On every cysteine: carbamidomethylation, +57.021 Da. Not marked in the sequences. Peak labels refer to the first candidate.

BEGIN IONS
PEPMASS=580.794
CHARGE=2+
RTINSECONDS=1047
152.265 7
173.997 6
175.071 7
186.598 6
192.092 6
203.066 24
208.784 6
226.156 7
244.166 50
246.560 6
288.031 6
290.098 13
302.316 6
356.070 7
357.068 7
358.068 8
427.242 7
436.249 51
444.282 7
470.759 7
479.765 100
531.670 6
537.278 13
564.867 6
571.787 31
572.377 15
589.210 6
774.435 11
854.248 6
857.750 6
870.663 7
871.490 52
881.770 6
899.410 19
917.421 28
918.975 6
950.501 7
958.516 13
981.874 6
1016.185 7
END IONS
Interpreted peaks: [(244.17, "y2"), (444.28, "y4"), (572.38, "y5"), (774.44, "y7"), (871.49, "y8"), (436.25, "y8^2"), (958.52, "y9"), (479.77, "y9^2"), (537.28, "y10^2"), (203.07, "b2"), (290.10, "b3"), (589.21, "b6"), (917.42, "b9"), (226.16, "y2-H2O"), (427.24, "y8-H2O^2"), (470.76, "y9-H2O^2"), (899.41, "b9-H2O"), (175.07, "a2"), (571.79, "parent-H2O^2")]
Likeliest peptide: SDSPSDKSLPK
Probability correct: 0.99
Formula: C48H81N13O20 | Theoretical neutral mass: 1159.5721 Da | Matched intensity: 77% | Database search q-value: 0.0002 | Protein match: Hydrogenase, group 3, VhuG subunit (cbdbA596, A0A916KM36) | Stretches of unproven order: S5-D6, S8-L9, P10-K11

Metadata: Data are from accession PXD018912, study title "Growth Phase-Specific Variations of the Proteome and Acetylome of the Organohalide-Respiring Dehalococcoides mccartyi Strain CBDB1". The specimen is from Dehalococcoides mccartyi CBDB1. Urea lysis with freeze/thaw and sonication, DTT/IAA, trypsin digestion, C18 desalting; acetyl-lysine peptides enriched with PTMScan antibody beads; nanoLC C18 100 min gradient, Orbitrap Fusion or Q Exactive HF, HCD data-dependent acquisition. Sample conditions: strain: CBDB1; material: cells; medium: carbonate-buffered synthetic medium with acetate, hydrogen and 1,2,3-trichlorobenzene. Protein cleavage by trypsin.